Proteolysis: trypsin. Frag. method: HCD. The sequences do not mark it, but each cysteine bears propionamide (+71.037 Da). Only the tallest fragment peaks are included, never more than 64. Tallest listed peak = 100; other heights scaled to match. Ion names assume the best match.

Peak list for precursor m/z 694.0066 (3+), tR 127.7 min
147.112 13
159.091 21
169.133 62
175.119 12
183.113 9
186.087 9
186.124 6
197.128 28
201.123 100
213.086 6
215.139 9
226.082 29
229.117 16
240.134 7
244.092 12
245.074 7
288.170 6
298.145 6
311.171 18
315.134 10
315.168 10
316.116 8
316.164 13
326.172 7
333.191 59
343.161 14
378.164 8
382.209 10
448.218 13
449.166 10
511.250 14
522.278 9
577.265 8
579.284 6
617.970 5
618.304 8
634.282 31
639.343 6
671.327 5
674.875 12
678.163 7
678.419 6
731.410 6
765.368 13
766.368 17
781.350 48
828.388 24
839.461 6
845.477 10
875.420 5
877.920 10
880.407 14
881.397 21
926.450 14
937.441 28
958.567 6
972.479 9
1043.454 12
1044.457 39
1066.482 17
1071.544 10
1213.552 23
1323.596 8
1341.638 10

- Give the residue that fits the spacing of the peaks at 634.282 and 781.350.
  Subtraction gives 147.068, which matches the residue mass of phenylalanine (F) (147.068).

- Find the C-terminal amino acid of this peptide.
  Residue: lysine (K).

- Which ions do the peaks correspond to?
  147.112 (y1) | 333.191 (y2) | 448.218 (y3) | 577.265 (y4) | 634.282 (y5) | 781.350 (y6) | 937.441 (y8) | 1066.482 (y9) | 1213.552 (y10) | 1341.638 (y11) | 671.327 (y11^2+) | 828.388 (y14^2+) | 877.920 (y15^2+) | 926.450 (y16^2+) | 617.970 (y16^3+) | 229.117 (b2) | 326.172 (b3) | 316.164 (y2-NH3) | 201.123 (a2) | 169.133 (int. PV-CO) | 186.087 (int. NA) | 197.128 (int. PV) | 245.074 (int. ED) | 311.171 (int. PVN) | 382.209 (int. PVNA) | 449.166 (int. FGED) | 511.250 (int. PVNAE) | 639.343 (int. PVNAEK) | 159.091 (immonium W) | 618.304 (y16^3+ 13C)

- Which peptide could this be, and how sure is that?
  1. DLPVNAEKFEGVFGEDWK (confidence 99%)